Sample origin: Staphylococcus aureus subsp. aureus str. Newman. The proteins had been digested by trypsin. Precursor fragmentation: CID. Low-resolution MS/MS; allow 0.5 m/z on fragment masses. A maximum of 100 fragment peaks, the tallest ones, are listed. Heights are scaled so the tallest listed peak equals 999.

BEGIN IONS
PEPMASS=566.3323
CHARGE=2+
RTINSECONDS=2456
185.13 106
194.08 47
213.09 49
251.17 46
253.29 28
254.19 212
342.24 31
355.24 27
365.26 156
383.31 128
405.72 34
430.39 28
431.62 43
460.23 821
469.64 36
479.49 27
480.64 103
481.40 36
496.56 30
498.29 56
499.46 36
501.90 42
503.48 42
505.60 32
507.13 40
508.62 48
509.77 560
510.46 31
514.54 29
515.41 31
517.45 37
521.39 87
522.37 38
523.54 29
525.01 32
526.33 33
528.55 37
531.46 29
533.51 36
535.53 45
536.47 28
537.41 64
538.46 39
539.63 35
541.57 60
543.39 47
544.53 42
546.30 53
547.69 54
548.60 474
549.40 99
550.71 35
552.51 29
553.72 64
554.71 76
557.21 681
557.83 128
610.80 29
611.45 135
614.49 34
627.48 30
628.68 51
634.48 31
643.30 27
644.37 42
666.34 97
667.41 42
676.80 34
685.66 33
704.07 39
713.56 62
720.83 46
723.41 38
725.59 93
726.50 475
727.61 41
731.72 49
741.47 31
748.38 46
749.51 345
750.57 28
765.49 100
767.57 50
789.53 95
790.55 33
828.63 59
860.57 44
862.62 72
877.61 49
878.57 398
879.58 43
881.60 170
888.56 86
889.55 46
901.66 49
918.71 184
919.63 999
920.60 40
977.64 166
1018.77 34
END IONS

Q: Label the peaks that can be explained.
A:
254.19 y2
383.31 y3
498.29 y4
611.45 y5
726.50 y6
862.62 y7
919.63 y8
460.23 y8^2
509.77 y9^2
521.39 b5
634.48 b6
749.51 b7
878.57 b8
977.64 b9
365.26 y3-H2O
901.66 y8-H2O
503.48 b5-H2O
860.57 b8-H2O
185.13 a2
557.21 parent-H2O^2
522.37 b5 iso1
727.61 y6 iso1
750.57 b7 iso1
879.58 b8 iso1
920.60 y8 iso1

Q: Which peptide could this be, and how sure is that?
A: LVGK[+8.0142]DLDEVK[+8.0142]
Certainty: almost certain, 99%

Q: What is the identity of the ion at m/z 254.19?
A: The signal at m/z 254.19 corresponds to y2, namely the last 2 residues (VK), charge 1+.

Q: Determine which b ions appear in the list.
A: b5, b6, b7, b8 and b9.